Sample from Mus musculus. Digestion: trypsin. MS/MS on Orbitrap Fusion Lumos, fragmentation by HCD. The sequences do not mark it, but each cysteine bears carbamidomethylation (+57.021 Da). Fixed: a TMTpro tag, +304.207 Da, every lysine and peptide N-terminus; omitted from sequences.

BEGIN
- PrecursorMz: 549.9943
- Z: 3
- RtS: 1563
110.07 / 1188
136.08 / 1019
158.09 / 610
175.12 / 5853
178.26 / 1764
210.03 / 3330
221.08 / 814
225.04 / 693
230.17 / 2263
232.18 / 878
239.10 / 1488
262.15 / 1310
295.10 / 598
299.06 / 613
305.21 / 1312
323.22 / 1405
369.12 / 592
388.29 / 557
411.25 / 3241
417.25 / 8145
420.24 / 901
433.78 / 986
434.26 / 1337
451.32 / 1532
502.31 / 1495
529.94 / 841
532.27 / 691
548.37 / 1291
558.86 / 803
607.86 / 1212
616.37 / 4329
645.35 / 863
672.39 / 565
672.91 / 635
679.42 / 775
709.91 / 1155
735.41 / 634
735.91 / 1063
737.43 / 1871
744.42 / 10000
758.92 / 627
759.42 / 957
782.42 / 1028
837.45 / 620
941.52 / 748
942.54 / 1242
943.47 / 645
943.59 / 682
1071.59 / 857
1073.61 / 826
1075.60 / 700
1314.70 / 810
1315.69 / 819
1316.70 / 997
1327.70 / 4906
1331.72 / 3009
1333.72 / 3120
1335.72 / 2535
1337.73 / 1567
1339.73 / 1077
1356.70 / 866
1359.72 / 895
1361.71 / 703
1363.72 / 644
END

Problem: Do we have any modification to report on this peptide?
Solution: None.

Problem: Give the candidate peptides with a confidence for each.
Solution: EKHLDLER - firm

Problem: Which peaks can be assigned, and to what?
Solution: 110.07 is immonium H | 158.09 is y1-NH3 | 175.12 is y1 | 305.21 is intact tag | 417.25 is y3 | 433.78 is b2²⁺ | 434.26 is b1 | 502.31 is b3²⁺ | 532.27 is y4 | 558.86 is b4²⁺ | 607.86 is y7²⁺ | 616.37 is b5²⁺ | 645.35 is y5 | 672.91 is b6²⁺ | 737.43 is b7²⁺ | 782.42 is y6

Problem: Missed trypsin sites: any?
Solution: It contains 1, located after K2.